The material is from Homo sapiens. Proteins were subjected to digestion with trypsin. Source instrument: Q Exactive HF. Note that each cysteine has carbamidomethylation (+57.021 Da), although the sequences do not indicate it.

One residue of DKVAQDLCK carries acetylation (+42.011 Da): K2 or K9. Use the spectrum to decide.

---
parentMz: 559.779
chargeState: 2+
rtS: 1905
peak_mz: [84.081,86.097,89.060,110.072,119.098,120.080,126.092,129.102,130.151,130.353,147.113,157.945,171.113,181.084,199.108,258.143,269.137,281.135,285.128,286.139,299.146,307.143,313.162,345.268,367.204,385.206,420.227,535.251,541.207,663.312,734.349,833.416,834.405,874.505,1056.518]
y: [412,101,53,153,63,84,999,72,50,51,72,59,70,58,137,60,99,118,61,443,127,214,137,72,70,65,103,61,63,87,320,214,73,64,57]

The modification lies on K2, hence DK[Acetyl]VAQDLCK. On the basis of b2 at 286.139, y2 at 307.143 and y6 at 734.349, the site that fits is K2, not K9.

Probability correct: 99%
Identified fragments:
84.081	imm. K-NH3
86.097	imm. L/I
126.092	imm. K(ac)-NH3
129.102	y1-H2O
147.113	y1
258.143	a2
286.139	b2
307.143	y2
385.206	b3
420.227	y3
535.251	y4
663.312	y5
734.349	y6
833.416	y7